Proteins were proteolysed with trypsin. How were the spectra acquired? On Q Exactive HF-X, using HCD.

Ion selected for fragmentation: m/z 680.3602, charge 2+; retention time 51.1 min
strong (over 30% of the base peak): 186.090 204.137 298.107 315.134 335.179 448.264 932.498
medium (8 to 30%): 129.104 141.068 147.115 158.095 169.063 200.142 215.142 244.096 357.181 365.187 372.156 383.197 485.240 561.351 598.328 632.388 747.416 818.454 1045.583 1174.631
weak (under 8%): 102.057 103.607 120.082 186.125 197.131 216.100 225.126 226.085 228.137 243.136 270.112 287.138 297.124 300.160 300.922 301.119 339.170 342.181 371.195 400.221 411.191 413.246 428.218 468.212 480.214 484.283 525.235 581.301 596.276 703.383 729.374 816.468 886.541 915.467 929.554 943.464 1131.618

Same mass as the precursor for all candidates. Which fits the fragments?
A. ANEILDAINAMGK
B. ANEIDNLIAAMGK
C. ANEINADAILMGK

ANEINADAILMGK, option C.

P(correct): 99%
Peak labels: y1 (147.115); y2 (204.137); y3 (335.179); y4 (448.264); y5 (561.351); y6 (632.388); y7 (747.416); y8 (818.454); y9 (932.498); y10 (1045.583); y11 (1174.631); b2 (186.090); b3 (315.134); b4 (428.218); y1-H2O (129.104); y2-H2O (186.125); y9-NH3 (915.467); b2-NH3 (169.063); b3-H2O (297.124); b3-NH3 (298.107); b4-NH3 (411.191); b5-NH3 (525.235); b6-NH3 (596.276); a2 (158.095); a3 (287.138); a4 (400.221); int. IN-CO (200.142); int. EI-CO (215.142); int. NE-CO (216.100); int. EI-H2O (225.126); int. NE-H2O (226.085); int. IN (228.137); int. EI (243.136); int. NE (244.096); int. DAI (300.160); int. NEI-H2O (339.170); int. NEI (357.181); int. ADAI (371.195); int. NADA (372.156); int. DAIL (413.246); imm(E) (102.057)
Looks chimeric with: NADMLIINDVSR, 2+, precursor 680.86. Ions: b3 (301.119); y6 (703.383); y7 (816.468); y8 (929.554)